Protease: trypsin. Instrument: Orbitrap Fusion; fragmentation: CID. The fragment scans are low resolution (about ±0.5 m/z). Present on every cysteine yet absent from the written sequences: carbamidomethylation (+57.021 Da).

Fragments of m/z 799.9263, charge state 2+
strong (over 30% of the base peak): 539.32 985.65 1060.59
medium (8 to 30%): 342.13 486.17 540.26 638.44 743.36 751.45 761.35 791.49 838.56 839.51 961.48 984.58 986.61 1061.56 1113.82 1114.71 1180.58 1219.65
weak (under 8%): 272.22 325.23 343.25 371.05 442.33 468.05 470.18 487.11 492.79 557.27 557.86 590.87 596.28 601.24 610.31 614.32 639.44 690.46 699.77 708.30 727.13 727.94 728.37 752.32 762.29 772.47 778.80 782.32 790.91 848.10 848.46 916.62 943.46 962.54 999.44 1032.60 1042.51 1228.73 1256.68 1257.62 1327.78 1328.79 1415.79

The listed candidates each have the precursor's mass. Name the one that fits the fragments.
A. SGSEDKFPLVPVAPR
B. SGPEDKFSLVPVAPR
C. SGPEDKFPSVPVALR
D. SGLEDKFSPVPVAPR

B
Matched ions (b and y): 12 for A, 21 for B, 10 for C and 10 for D.

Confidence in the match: very high
Annotated peaks:
| m/z | ion |
|---|---|
| 272.22 | y2+ |
| 325.23 | y3-H2O+ |
| 371.05 | b4+ |
| 442.33 | y4+ |
| 486.17 | b5+ |
| 487.11 | b5+ M+1 |
| 539.32 | y5+ |
| 540.26 | y5+ M+1 |
| 596.28 | b6-H2O+ |
| 614.32 | b6+ |
| 638.44 | y6+ |
| 639.44 | y6+ M+1 |
| 727.94 | y13++ |
| 743.36 | b7-H2O+ |
| 751.45 | y7+ |
| 752.32 | y7+ M+1 |
| 761.35 | b7+ |
| 762.29 | b7+ M+1 |
| 838.56 | y8+ |
| 839.51 | y8+ M+1 |
| 848.46 | b8+ |
| 943.46 | b9-H2O+ |
| 961.48 | b9+ |
| 962.54 | b9+ M+1 |
| 985.65 | y9+ |
| 986.61 | y9+ M+1 |
| 1032.60 | a10+ |
| 1042.51 | b10-H2O+ |
| 1060.59 | b10+ |
| 1061.56 | b10+ M+1 |
| 1113.82 | y10+ |
| 1256.68 | b12+ |
| 1327.78 | b13+ |
| 1328.79 | b13+ M+1 |